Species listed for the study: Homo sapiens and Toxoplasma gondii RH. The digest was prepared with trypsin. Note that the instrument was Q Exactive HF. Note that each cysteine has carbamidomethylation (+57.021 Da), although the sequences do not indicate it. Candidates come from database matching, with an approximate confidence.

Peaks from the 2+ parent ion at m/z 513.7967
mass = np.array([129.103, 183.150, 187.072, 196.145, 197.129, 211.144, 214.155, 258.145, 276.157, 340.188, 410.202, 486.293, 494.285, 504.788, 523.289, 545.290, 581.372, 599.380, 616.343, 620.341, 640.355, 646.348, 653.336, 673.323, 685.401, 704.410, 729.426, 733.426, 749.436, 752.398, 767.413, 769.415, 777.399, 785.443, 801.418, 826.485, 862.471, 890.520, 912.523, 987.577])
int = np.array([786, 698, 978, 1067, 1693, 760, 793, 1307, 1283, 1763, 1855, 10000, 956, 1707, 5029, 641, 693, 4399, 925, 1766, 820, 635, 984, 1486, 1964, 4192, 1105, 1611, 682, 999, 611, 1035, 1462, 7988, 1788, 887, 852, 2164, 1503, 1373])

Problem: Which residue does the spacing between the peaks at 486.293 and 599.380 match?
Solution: The spacing comes out at 113.087. That corresponds to leucine or isoleucine (L/I), residue mass 113.084.

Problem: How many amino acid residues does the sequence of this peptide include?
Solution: The peptide has 9 residues.

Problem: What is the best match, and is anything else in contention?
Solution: QLGELPIEK - 0.99

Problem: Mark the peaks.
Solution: y2 (276.157), y4 (486.293), y5 (599.380), y7 (785.443), y1-18 (129.103), y2-18 (258.145), y5-18 (581.372), b4-18 (410.202), b5-18 (523.289), b6-18 (620.341), b7-18 (733.426), b8-18 (862.471), a2 (214.155), precursor-18(2+) (504.788), int. LP-28 (183.150), int. GE (187.072), int. LP (211.144), int. ELP (340.188)

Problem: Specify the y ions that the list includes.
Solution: y2, y4, y5 and y7.

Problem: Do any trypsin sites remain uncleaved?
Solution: Zero missed sites.

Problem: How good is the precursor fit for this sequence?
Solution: The computed m/z is 513.7951; the error is therefore +3.1 ppm.

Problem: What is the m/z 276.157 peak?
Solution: m/z 276.157 is identified as y2, representing the last 2 residues (EK), charge 1+.